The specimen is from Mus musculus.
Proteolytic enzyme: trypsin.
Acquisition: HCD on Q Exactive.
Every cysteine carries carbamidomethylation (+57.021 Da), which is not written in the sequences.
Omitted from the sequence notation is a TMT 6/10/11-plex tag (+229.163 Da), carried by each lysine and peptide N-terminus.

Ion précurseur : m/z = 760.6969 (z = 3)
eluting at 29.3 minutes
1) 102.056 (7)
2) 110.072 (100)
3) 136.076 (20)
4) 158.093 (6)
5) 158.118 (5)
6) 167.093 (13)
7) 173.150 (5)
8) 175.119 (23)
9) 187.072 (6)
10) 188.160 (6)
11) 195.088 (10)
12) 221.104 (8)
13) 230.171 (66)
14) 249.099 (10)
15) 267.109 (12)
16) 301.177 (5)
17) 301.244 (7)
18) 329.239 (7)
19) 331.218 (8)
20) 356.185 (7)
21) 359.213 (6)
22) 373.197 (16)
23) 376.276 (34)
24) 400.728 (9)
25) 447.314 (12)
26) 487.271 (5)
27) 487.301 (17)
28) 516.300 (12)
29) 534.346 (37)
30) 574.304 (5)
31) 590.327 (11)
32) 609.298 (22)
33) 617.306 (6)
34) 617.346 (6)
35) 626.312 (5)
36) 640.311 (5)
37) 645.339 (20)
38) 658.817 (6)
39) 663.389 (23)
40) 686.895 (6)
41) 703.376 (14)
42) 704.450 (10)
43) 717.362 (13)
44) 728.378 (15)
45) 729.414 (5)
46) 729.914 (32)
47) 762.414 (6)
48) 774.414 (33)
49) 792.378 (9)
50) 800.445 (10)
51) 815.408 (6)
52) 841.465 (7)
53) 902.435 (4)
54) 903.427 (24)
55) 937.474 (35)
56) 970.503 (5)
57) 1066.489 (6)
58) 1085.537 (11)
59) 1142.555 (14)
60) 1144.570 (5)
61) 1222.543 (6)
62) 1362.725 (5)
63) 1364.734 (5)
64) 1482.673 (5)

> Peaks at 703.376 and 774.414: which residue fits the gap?
Peak-to-peak difference 71.038; matches alanine (A), residue mass 71.037.

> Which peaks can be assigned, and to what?
- y1 +R, 175.119
- y5, 487.301
- y7 +SE, 703.376
- y8 +A, 774.414
- y9 +Y, 937.474
- b1 +T, 331.218
- b3 +GQ, 516.300
- b4 +E, 645.339
- b5 +M(+15.99), 792.378
- y1-NH3, 158.093
- b5-CH4SO, 728.378
- b6-CH4SO, 841.465
- b7-CH4SO, 970.503
- b8-CH4SO, 1085.537
- b9-CH4SO, 1142.555
- a4, 617.346
- E immonium, 102.056
- H immonium, 110.072
- Y immonium, 136.076
- whole tag, 230.171

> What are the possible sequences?
TGQEM(+15.99)IEDGHYASEAVAAR
Certainty: 0.99
Alternative assignments: none in contention

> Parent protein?
Spectrin alpha chain, erythrocytic 1 (Spta1, P08032), residues 641 to 659.